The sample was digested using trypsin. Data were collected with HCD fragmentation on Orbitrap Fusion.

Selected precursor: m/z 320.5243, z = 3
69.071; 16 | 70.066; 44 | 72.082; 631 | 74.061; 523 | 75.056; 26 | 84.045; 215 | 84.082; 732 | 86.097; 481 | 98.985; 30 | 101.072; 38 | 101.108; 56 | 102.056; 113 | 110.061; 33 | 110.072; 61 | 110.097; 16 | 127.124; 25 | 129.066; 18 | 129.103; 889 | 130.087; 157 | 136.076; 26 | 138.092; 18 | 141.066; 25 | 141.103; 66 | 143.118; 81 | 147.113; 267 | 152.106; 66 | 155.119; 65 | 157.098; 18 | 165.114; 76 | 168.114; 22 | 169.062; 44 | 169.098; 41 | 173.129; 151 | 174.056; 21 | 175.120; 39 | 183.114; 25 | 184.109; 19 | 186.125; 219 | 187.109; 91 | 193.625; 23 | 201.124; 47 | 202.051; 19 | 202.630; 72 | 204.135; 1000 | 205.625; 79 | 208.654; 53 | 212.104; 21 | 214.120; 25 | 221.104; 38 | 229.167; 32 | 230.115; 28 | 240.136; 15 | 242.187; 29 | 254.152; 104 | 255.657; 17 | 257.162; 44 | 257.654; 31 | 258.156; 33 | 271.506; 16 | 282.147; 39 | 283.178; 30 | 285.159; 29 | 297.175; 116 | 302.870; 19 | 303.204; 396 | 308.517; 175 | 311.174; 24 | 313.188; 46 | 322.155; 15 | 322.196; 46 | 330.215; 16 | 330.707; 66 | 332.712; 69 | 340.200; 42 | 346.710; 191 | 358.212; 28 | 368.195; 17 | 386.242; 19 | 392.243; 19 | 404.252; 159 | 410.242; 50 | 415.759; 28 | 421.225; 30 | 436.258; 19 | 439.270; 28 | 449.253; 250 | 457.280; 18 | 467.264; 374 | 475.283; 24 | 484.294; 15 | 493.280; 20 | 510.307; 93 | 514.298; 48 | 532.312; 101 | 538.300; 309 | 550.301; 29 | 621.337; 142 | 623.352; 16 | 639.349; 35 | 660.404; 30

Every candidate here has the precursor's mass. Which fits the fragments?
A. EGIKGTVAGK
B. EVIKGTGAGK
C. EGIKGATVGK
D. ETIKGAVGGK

C; EGIKGATVGK. Count the b and y ions that match: 9 for A, 5 for B, 11 for C and 4 for D.

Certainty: very high, 99%
Peak labels:
y1 +K	147.113
y1++	74.061
y2 +G	204.135
y3 +V	303.204
y3++	152.106
y4 +T	404.252
y4++	202.630
y6 +GA	532.312
y7 +K	660.404
y7++	330.707
y9++ +GI	415.759
y1-H2O	129.103
y1-NH3	130.087
y2-H2O	186.125
y2-NH3	187.109
y4-H2O	386.242
y4-H2O++	193.625
y5-H2O	457.280
y6-H2O	514.298
y6-H2O++	257.654
y7-NH3++	322.196
b2-H2O	169.062
b3-H2O	282.147
b4-H2O	410.242
b4-H2O++	205.625
b5-H2O	467.264
b6-H2O	538.300
b7-H2O	639.349
a1	102.056
int GA-CO	101.072
int GA	129.066
int VG	157.098
int TV-CO	173.129
int TV-H2O	183.114
int TV	201.124
int GAT-H2O	212.104
int GAT	230.115
int IK	242.187
int KGA	257.162
int KGAT	358.212
immonium V	72.082
immonium E-H2O	84.045
immonium K-NH3	84.082
immonium L/I	86.097
immonium K	101.108